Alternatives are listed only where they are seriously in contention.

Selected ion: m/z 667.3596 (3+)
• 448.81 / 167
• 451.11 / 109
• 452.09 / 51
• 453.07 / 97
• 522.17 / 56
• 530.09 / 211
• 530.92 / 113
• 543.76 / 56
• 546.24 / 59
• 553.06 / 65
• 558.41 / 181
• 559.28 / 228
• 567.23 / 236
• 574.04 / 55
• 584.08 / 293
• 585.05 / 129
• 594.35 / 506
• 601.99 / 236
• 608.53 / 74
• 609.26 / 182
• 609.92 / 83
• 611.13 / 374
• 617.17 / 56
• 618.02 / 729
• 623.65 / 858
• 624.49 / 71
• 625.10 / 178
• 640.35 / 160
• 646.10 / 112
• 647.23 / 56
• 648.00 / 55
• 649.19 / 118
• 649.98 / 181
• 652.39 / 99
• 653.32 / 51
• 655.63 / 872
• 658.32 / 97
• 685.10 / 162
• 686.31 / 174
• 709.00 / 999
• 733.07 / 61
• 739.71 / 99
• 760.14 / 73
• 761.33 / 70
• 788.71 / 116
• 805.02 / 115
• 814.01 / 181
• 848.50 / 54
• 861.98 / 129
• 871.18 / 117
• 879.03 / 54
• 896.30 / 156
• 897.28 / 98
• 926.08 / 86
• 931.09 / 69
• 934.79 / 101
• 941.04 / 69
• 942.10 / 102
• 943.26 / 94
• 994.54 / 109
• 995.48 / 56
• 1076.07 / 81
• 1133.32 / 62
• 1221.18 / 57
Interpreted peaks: 584.08 = y5; 685.10 = y6 +T; 733.07 = b4; 896.30 = b5 +Y; 594.35 = b8^2+ +YGA; 658.32 = b9^2+ +Q; 709.00 = b10^2+ +T; 814.01 = b12^2+ +PL; 871.18 = b13^2+ +N; 934.79 = b14^2+ +Q; 649.19 = b9-H2O^2+; 861.98 = b13-H2O^2+; 585.05 = y5 isotope; 897.28 = b5 isotope
Proposed sequence: [+304.2071]-VTVEYYGAQTPLNQL
Match confidence: 90%
Next best: none in contention
Mods: a TMTpro tag on the N-terminus
Formula: C85[13C]7H143N19[15N]2O28
Error: -0.9 ppm
Share of listed intensity explained: 29%
Bond coverage: 8 of 14
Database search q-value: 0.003

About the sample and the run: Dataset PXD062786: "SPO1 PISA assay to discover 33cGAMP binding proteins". Origin (species): Bacillus phage SPO1. Sample details: material: phage-infected cell lysate; extract: soluble protein after heat treatment (PISA); multiplexed conditions: buffer control, 3′3′-cGAMP 200 µM, 3′3′-cGG 200 µM; heat gradient 48–58 °C. The proteins were cleaved with trypsin. For these measurements the instrument was Orbitrap Eclipse and fragmentation was done by CID. Fragments were measured at unit resolution, so match them within 0.5 m/z.